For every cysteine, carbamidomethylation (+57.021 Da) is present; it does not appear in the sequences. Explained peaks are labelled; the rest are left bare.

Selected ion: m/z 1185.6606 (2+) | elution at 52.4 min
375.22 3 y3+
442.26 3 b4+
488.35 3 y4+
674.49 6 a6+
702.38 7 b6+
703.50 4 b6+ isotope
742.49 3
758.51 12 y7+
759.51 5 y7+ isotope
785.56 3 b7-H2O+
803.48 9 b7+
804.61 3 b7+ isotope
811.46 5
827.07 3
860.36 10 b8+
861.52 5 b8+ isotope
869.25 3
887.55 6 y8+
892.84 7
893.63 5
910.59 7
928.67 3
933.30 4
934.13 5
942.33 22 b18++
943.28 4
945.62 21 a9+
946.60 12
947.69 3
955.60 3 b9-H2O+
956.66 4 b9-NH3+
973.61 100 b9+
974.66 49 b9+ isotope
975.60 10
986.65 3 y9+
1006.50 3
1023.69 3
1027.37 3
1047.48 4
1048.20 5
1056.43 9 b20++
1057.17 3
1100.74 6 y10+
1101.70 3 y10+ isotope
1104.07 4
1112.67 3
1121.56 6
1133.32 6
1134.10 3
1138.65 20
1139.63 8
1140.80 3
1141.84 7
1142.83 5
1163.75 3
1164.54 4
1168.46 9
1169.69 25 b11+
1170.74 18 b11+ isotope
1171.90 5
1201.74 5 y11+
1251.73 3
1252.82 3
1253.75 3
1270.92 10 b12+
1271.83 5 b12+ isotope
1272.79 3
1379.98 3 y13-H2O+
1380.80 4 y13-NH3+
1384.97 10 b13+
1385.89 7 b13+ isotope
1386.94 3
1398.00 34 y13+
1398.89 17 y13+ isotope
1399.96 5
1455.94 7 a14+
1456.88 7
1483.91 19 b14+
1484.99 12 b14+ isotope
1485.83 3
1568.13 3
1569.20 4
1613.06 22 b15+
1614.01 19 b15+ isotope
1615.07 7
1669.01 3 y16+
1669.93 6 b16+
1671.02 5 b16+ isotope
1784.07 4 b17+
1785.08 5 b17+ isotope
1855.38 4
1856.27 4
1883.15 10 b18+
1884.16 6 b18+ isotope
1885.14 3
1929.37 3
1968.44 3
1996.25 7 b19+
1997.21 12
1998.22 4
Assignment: RGVEFLTGLPVTNVEGNVIDLK, probability 99%
Calculated monoisotopic mass: 2369.2955 Da; Precursor error: +4.7 ppm; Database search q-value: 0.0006; Protein match: NADH dehydrogenase-like protein YjlD (yjlD, P80861); Location: 221-242; Organism: Bacillus subtilis; Order not shown by the fragments: R1-E4, F5-L6, P10-V11, L21-K22

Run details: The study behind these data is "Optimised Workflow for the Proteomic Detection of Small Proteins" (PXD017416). The sample was obtained from Bacillus subtilis subsp. subtilis str. 168. Sample conditions: strain: 168 trp+; material: cells (intracellular proteins); extract: Lys-C digest; method: LTQ Orbitrap Elite, CID. Precursor fragmentation: CID. Fragments were measured at unit resolution, so match them within 0.5 m/z.